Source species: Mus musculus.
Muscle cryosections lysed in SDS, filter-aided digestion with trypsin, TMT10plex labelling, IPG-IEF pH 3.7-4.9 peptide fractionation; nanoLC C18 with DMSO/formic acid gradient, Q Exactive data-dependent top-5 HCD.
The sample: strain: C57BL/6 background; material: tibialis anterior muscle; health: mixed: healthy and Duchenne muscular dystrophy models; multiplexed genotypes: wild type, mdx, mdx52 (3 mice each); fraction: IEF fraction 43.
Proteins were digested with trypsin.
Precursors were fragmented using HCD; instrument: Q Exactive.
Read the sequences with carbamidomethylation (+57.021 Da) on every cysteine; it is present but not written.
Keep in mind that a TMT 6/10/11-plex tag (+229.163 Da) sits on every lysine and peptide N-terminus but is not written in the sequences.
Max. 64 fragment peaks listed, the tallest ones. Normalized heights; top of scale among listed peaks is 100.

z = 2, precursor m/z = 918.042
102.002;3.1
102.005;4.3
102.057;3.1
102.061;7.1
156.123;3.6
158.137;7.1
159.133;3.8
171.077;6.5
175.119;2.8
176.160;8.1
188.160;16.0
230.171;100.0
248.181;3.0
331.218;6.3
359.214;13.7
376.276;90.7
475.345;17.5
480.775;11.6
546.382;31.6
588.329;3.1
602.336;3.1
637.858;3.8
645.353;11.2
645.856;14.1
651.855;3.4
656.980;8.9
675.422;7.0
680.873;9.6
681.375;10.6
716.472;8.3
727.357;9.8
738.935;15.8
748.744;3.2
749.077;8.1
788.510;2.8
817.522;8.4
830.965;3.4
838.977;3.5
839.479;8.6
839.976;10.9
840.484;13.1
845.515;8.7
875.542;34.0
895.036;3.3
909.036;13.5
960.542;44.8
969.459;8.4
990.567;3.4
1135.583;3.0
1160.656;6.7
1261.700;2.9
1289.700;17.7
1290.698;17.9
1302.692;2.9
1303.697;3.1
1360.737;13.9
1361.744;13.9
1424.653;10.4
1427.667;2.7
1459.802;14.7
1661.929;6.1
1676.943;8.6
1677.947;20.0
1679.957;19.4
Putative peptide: EKEDSLEAVK (very strong)
Mods: only the fixed ones | Monoisotopic mass: 1834.0656 Da | Explained intensity: 69% | Backbone bonds with an ion: 9 of 9 | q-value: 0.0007 | Taxon: Mus musculus | Neutral mass: 1834.069 Da
Labelled peaks: 376.276 = y1; 475.345 = y2; 546.382 = y3; 675.422 = y4; 788.510 = y5; 875.542 = y6; 990.567 = y7; 738.935 = y9(2+); 359.214 = b1; 716.472 = b2; 845.515 = b3; 960.542 = b4; 1160.656 = b6; 1289.700 = b7; 645.353 = b7(2+); 1360.737 = b8; 680.873 = b8(2+); 1459.802 = b9; 331.218 = a1; 817.522 = a3; 1261.700 = a7; 909.036 = precursor-H2O(2+); 602.336 = int KED; 230.171 = whole tag; 645.856 = b7(2+) iso1; 681.375 = b8(2+) iso1; 1290.698 = b7 iso1; 1361.744 = b8 iso1